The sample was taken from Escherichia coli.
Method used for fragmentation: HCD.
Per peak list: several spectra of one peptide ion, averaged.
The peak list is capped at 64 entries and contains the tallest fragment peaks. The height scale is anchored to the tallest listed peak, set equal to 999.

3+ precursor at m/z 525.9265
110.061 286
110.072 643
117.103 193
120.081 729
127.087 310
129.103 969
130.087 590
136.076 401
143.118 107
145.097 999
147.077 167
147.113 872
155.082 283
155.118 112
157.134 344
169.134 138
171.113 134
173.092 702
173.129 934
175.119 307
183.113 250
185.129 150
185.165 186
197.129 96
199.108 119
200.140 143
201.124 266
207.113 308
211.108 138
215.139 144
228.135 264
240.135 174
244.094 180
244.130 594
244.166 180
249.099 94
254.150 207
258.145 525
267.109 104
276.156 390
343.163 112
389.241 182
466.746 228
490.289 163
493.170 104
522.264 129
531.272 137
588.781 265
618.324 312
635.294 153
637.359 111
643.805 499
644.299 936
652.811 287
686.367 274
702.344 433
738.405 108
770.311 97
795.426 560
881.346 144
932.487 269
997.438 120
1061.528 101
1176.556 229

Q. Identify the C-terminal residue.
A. Lysine (K).

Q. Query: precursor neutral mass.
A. M = (m/z − 1.00728) × 3 = 1574.758 Da.

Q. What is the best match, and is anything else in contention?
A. ATVQDEHGTFTLEK (confident, 99%)

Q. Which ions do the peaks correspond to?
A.
110.072 imm(H)
120.081 imm(F)
129.103 y1-H2O
130.087 y1-NH3
145.097 a2
147.113 y1
155.082 b2-H2O
173.092 b2
173.129 internal TV-CO
183.113 internal TV-H2O
197.129 internal TL-H2O
200.140 internal VQ-CO
201.124 internal TV
215.139 internal TL
228.135 internal VQ
244.094 internal QD
244.166 a3
249.099 internal EH-H2O
254.150 b3-H2O
258.145 y2-H2O
267.109 internal EH
276.156 y2
343.163 internal VQD
389.241 y3
466.746 y8++
490.289 y4
522.264 y9-H2O++
531.272 y9++
588.781 y10++
637.359 y5
643.805 y11-H2O++
652.811 y11++
702.344 y12++
738.405 y6
795.426 y7
932.487 y8
1061.528 y9
1176.556 y10

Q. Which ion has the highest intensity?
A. The peak at m/z 145.097 belongs to a2, i.e. the first 2 residues (AT), charge 1+, minus CO.